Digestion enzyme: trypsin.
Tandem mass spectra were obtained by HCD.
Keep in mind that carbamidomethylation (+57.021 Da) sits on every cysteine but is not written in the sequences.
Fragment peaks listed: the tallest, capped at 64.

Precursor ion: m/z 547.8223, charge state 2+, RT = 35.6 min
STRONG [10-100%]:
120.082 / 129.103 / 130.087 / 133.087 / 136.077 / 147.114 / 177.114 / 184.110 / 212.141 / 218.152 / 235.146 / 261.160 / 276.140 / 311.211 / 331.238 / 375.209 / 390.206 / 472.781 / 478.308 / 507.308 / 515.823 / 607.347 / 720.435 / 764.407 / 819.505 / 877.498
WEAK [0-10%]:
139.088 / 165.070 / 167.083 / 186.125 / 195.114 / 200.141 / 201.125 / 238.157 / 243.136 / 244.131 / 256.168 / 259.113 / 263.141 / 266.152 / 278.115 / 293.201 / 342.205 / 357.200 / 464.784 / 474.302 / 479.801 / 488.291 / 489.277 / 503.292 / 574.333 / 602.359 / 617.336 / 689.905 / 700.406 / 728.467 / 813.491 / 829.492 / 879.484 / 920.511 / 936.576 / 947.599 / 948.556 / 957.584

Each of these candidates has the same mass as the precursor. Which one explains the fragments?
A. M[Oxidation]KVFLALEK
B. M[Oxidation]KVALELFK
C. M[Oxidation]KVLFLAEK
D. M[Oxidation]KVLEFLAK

Best fit: D
Matched fragment ions of the b and y series: 7 for A, 7 for B, 9 for C and 15 for D.

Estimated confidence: confident
Peak annotations:
* 819.51 = y7
* 720.44 = y6
* 129.10 = y1-H2O
* 218.15 = y2
* 212.14 = b2-CH4SO
* 276.14 = b2
* 515.82 = parent-CH4SO^2+
* 147.11 = y1
* 375.21 = b3
* 478.31 = y4
* 130.09 = y1-NH3
* 764.41 = b6
* 607.35 = y5
* 390.21 = int(LEF)
* 311.21 = b3-CH4SO
* 331.24 = y3
* 877.50 = b7
* 261.16 = int(FL)
* 120.08 = imm F
* 947.60 = y8
* 489.28 = int(VLEF)
* 617.34 = b5
* 243.14 = int(LE)
* 474.30 = y8^2+
* 259.11 = b2-NH3
* 503.29 = int(LEFL)
* 342.21 = int(VLE)
* 700.41 = b6-CH4SO
* 200.14 = y2-H2O
* 488.29 = b4
* 357.20 = b3-H2O
* 813.49 = b7-CH4SO
* 201.13 = y2-NH3